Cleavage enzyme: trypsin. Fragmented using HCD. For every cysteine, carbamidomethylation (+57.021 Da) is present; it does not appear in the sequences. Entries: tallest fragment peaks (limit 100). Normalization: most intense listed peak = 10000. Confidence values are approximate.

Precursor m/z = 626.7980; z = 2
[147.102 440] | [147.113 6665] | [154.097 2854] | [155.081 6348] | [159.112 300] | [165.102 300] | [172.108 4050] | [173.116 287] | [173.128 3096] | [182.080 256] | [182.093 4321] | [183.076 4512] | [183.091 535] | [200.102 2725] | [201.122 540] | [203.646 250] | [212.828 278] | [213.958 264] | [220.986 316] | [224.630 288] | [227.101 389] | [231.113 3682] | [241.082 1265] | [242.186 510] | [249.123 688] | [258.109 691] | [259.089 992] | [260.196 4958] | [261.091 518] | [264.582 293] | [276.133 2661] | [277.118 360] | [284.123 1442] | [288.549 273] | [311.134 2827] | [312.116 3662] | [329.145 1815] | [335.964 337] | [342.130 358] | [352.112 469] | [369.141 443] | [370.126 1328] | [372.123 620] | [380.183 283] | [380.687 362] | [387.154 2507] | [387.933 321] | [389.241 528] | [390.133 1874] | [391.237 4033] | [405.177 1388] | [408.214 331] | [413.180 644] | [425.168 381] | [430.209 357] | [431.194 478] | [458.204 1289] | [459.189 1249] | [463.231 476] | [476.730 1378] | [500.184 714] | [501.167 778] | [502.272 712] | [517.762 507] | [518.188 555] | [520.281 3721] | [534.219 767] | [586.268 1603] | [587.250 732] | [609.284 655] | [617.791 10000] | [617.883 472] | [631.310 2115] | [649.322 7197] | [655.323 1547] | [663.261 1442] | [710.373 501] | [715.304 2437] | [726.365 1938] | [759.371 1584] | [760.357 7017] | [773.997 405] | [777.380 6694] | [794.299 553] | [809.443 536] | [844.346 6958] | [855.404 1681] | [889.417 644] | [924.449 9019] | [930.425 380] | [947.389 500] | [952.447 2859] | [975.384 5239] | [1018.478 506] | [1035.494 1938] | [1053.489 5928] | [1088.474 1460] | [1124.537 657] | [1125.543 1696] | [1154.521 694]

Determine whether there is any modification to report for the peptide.
Modifications to report: none.

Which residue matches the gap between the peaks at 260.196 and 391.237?
Peak-to-peak difference 131.041; matches methionine (M), residue mass 131.040.

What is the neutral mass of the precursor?
Subtract 1.00728 from the m/z and multiply the result by 2: 1251.581 Da.

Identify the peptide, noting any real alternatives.
QAEFQEEMLK
Certainty: near certain, 99%

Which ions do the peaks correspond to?
147.11 y1
172.11 a2
182.09 b2-H2O
183.08 b2-NH3
200.10 b2
242.19 y2-H2O
249.12 EF-CO internal
258.11 QE internal
260.20 y2
261.09 EM internal
276.13 FQ internal
277.12 EF internal
311.13 b3-H2O
312.12 b3-NH3
329.15 b3
369.14 QEE-H2O internal
372.12 EEM-H2O internal
387.15 QEE internal
390.13 EEM internal
391.24 y3
405.18 EFQ internal
458.20 b4-H2O
459.19 b4-NH3
502.27 y4-H2O
518.19 QEEM internal
520.28 y4
534.22 EFQE internal
587.25 b5-NH3
617.79 p-H2O^2+
631.31 y5-H2O
649.32 y5
715.30 b6-H2O
759.37 y6-H2O
760.36 y6-NH3
777.38 y6
844.35 b7-H2O
924.45 y7
975.38 b8-H2O
1053.49 y8
1088.47 b9-H2O
1124.54 y9

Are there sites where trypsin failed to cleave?
No missed sites.